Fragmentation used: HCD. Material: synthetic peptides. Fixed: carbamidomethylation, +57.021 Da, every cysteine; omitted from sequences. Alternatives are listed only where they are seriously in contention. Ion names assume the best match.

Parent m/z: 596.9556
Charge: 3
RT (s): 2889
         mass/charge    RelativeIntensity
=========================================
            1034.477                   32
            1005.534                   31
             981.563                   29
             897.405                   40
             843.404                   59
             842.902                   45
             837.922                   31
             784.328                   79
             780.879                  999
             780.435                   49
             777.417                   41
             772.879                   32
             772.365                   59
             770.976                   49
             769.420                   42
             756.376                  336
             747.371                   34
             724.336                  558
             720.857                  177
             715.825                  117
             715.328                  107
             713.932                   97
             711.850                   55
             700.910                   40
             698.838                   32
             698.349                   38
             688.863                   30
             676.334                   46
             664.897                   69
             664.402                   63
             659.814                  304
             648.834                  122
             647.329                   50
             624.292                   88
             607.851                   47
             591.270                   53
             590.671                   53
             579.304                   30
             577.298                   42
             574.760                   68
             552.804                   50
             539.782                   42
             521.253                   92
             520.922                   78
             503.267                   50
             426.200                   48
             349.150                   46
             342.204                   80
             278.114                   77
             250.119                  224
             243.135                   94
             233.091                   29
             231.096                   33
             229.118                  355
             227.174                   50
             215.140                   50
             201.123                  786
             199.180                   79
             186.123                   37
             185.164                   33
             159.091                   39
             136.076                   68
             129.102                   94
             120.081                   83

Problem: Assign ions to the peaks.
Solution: 784.328 y7, 897.405 y8 +I, 1034.477 y9 +H, 574.760 y10++ +N, 624.292 y11++ +V, 659.814 y12++ +A, 724.336 y13++ +E, 780.879 y14++ +I, 520.922 y14+++, 229.118 b2 +DI, 342.204 b3 +I, 1005.534 b9, 503.267 b9++, 715.328 y13-H2O++, 715.825 y13-NH3++, 772.365 y14-NH3++, 201.123 a2, 186.123 internal GK, 199.180 internal II-CO, 215.140 internal IE-CO, 227.174 internal II, 243.135 internal IE, 120.081 Imm-F, 521.253 y14+++ iso1

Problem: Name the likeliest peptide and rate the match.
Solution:
1) DIIEAVNHIADCSGKF (0.99)